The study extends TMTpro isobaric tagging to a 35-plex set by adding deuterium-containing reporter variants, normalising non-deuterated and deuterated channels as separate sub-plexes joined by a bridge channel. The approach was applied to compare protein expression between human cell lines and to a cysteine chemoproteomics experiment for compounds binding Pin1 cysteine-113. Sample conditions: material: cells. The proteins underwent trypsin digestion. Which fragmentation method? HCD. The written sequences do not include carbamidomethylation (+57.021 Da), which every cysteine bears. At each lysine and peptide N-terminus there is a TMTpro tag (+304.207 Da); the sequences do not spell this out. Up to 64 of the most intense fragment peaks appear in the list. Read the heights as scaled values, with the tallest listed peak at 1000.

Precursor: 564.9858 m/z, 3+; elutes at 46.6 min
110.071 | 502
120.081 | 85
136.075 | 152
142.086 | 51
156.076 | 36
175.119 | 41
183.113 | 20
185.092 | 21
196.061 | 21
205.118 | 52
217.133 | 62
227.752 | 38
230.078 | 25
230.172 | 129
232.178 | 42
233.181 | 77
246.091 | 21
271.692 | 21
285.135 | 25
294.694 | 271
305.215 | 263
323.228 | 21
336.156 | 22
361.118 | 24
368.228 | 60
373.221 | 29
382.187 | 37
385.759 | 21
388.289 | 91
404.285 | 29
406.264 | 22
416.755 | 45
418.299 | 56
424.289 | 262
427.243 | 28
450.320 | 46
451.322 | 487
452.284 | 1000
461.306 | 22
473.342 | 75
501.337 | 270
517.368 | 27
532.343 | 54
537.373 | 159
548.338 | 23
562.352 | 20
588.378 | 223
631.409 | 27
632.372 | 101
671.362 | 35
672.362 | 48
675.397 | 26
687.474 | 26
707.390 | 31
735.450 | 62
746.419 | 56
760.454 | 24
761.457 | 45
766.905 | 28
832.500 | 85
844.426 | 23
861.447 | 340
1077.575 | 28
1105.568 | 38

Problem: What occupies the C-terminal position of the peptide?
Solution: Lysine, i.e. K.

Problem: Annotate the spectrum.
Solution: y(1)+ at 451.322; y(2)+ at 588.378; y(2)++ at 294.694; y(3)+ at 735.450; y(3)++ at 368.228; y(4)+ at 832.500; y(4)++ at 416.755; b(2)+ at 501.337; b(3)+ at 632.372; b(4)+ at 746.419; b(5)+ at 861.447; b(7)+ at 1105.568; b(5)-NH3+ at 844.426; a(2)+ at 473.342; a(7)+ at 1077.575; int. ND at 230.078; int. MN at 246.091; int. FH at 285.135; int. MND at 361.118; int. PFH at 382.187; Imm-H at 110.071; Imm-F at 120.081; cleaved tag at 305.215

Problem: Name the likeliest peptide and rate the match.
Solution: PVMNDPFHK
Certainty: almost certain
Next best: none

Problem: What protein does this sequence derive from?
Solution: Glutamate-rich protein 5 (ERICH5, Q6P6B1), residues 280 to 288.

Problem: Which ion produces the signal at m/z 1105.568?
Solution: Identity of m/z 1105.568: b(7)+ - the first 7 residues (PVMNDPF), charge 1+.

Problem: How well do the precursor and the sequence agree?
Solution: Theoretical m/z = 564.9844, thus error = +2.4 ppm.